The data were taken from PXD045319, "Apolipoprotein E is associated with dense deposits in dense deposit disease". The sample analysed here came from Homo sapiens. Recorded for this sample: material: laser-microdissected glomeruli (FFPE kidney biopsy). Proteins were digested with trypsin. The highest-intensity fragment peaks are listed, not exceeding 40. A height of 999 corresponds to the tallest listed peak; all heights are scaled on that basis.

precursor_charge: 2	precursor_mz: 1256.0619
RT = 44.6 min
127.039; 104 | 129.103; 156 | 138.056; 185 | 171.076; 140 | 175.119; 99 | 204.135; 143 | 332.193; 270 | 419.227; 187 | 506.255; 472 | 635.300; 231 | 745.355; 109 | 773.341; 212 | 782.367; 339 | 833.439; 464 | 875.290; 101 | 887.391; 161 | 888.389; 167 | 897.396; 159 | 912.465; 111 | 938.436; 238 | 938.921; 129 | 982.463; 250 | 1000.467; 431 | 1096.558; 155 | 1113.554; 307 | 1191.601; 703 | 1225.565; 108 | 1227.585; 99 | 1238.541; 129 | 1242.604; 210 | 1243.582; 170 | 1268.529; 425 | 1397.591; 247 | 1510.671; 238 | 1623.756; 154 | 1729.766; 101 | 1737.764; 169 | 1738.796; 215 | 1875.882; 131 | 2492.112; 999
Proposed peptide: EIETYHN[+0.9840]LLEGGQEDFESSGAGK
Est. probability: 0.80
Close rivals: EIETYHNLLEGGQEDFESSGAGK at M+1 (confidence 0.10); another sequence or form (confidence 0.10)
The 1 Da shift has two readings: isotope or deamidation.
Protein: Keratin, type I cytoskeletal 9 (KRT9, P35527)
Location: 450-472
Species: Homo sapiens
Peak labels (top candidate):
- y_1-H2O+, 129.103
- y_2+, 204.135
- y_4+, 332.193
- y_5+, 419.227
- y_6+, 506.255
- y_7+, 635.300
- a_6+, 745.355
- b_6+, 773.341
- y_8+, 782.367
- b_7+, 888.389
- y_9+, 897.396
- y_18++, 938.436
- b_16++, 938.921
- b_10-H2O+, 1225.565
- b_10+, 1243.582
- y_13+, 1268.529
- y_14+, 1397.591
- y_15+, 1510.671
- y_16+, 1623.756
- b_15+, 1729.766
- y_17+, 1738.796